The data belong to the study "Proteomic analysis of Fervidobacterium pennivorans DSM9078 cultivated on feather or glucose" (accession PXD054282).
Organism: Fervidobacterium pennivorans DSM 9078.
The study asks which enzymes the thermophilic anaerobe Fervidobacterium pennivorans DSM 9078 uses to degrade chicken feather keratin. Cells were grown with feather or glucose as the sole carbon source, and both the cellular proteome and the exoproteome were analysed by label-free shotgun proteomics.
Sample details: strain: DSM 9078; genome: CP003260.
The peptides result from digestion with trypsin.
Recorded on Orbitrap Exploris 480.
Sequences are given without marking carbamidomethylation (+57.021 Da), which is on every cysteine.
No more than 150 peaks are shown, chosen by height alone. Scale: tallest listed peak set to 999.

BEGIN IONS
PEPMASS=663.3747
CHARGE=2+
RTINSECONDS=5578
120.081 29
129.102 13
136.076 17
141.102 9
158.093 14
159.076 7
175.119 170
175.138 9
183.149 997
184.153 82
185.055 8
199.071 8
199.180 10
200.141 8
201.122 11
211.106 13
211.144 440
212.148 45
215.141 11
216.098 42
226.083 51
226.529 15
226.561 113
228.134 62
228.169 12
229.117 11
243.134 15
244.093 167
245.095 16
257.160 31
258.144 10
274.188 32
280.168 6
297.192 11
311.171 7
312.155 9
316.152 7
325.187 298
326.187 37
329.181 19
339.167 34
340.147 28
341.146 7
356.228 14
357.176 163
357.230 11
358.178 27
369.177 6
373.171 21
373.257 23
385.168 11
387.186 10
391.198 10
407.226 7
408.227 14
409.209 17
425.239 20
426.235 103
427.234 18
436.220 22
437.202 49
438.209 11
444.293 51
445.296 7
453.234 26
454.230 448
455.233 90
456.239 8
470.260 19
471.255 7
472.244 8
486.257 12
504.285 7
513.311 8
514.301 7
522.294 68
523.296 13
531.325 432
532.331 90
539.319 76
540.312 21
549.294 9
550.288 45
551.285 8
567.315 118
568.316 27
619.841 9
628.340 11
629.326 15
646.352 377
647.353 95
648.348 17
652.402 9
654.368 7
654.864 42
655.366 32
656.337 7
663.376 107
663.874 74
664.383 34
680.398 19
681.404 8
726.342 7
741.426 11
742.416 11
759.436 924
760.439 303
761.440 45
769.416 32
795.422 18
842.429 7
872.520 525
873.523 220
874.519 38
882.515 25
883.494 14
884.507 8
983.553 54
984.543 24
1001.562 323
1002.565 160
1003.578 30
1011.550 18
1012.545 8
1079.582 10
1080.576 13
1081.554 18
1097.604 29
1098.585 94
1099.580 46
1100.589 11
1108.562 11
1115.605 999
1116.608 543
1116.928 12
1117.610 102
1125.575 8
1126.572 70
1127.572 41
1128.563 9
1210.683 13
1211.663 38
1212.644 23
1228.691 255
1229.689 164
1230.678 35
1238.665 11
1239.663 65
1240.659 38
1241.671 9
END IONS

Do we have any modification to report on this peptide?
No modification to report.

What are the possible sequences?
  PLNEIIDSAVVR	99%

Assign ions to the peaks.
y1 (175.119), y2 (274.188), y3 (373.257), y4 (444.293), y5 (531.325), y6 (646.352), y7 (759.436), y8 (872.520), y9 (1001.562), y10 (1115.605), y11 (1228.691), b2 (211.144), b3 (325.187), b4 (454.230), b5 (567.315), b6 (680.398), b7 (795.422), y1-NH3 (158.093), y2-NH3 (257.160), y3-NH3 (356.228), y5-H2O (513.311), y5-NH3 (514.301), y6-H2O (628.340), y6-NH3 (629.326), y7-H2O (741.426), y7-NH3 (742.416), y9-H2O (983.553), y9-NH3 (984.543), y10-H2O (1097.604), y10-NH3 (1098.585), y11-H2O (1210.683), y11-NH3 (1211.663), b4-H2O (436.220), b4-NH3 (437.202), b5-NH3 (550.288), a2 (183.149), a3 (297.192), a4 (426.235), a5 (539.319), a6 (652.402), precursor-H2O²⁺ (654.368), precursor-NH3²⁺ (654.864), precursor²⁺ (663.376), int SA (159.076), int LN-CO (200.141), int ID-CO (201.122), int EI-CO (215.141), int NE-CO (216.098), int NE-H2O (226.083), int LN (228.134), int ID (229.117), int EI (243.134), int NE (244.093), int SAV (258.144), int IDS (316.152), int LNE-H2O (339.167), int LNE (357.176), int DSAV (373.171), int IDSA (387.186), int LNEI (470.260), a2 M+1 (184.153), b2 M+1 (212.148), int NE M+1 (245.095), int LNE M+1 (358.178), a4 M+1 (427.234), b4-NH3 M+1 (438.209), y4 M+1 (445.296), b4 M+1 (455.233), b4 M+2 (456.239), y5 M+1 (532.331), b5 M+1 (568.316), y6 M+1 (647.353), precursor-NH3²⁺ M+1 (655.366), precursor²⁺ M+1 (663.874), b6 M+1 (681.404), y7 M+1 (760.439), y7 M+2 (761.440), y8 M+1 (873.523), y8 M+2 (874.519), y9 M+1 (1002.565), y9 M+2 (1003.578), y10-NH3 M+1 (1099.580), y10-NH3 M+2 (1100.589), y10 M+1 (1116.608), y10 M+2 (1117.610), y11 M+1 (1229.689)

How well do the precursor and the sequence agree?
The theoretical value, m/z 663.3748, yields a relative error of -0.2 ppm.

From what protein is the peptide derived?
Flagellin (Ferpe_1849, H9UEF6), residues 237 to 248.